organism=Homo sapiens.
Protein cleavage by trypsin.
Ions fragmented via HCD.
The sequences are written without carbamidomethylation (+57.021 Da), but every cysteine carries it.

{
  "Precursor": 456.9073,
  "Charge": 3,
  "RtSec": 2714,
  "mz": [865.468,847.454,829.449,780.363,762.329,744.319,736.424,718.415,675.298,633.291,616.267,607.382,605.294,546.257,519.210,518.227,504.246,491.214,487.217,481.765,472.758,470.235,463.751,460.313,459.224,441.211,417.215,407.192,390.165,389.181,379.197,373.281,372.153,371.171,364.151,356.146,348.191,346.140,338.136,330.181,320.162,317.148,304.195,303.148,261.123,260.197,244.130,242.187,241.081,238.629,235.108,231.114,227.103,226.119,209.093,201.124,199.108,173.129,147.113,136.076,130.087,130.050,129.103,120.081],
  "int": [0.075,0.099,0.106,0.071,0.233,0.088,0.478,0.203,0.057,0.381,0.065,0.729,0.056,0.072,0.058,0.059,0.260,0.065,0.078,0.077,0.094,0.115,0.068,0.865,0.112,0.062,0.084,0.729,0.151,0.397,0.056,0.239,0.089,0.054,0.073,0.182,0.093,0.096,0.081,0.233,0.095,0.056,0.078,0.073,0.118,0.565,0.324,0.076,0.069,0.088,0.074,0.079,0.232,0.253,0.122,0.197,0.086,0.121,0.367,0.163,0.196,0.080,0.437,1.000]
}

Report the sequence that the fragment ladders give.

Precursor m/z 456.9073, charge 3+, neutral mass 1367.700 Da.

y series (read from the C-terminus; start 19.018, water plus a proton):
y1 147.113: +128.095 = K
y2 260.197: +113.084 = L/I
y3 373.281: +113.084 = L/I
y4 460.313: +87.032 = S
y5 607.382: +147.069 = F
y6 736.424: +129.042 = E
y7 865.468: +129.044 = E
Taking the last y ion from MH+ leaves 503.24 = a gap that this step does not resolve

b ladder, read from the N-terminal end, beginning with a proton (1.007):
b2 244.130: +243.123 = a gap that fits D + K, or R + S (order open)
b3 407.192: +163.062 = Y
b4 504.246: +97.054 = P
b5 633.291: +129.045 = E
b6 762.329: +129.038 = E

What the steps support is <gap 243.123>YPEEFSLLK; they leave the rest open. Read L as L or I.

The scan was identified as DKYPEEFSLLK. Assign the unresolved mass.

DK accounts for the 243.123 gap (calc. 243.122).
Total: 1367.697 Da calculated, 1367.700 Da from the precursor.

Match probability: 99%
Interpreted peaks:
147.113,y1+
260.197,y2+
373.281,y3+
460.313,y4+
607.382,y5+
304.195,y5++
736.424,y6+
865.468,y7+
481.765,y8++
244.130,b2+
407.192,b3+
504.246,b4+
633.291,b5+
317.148,b5++
762.329,b6+
129.103,y1-H2O+
130.087,y1-NH3+
242.187,y2-H2O+
718.415,y6-H2O+
847.454,y7-H2O+
472.758,y8-H2O++
226.119,b2-H2O+
227.103,b2-NH3+
389.181,b3-H2O+
390.165,b3-NH3+
487.217,b4-NH3+
616.267,b5-NH3+
744.319,b6-H2O+
546.257,b9-H2O++
379.197,a3+
605.294,a5+
173.129,SL-CO internal
201.124,SL internal
235.108,FS internal
261.123,YP internal
330.181,FSL-H2O internal
338.136,PEE-H2O internal
346.140,EFS-H2O internal
348.191,FSL internal
356.146,PEE internal
364.151,EFS internal
519.210,YPEE internal
120.081,immonium F
136.076,immonium Y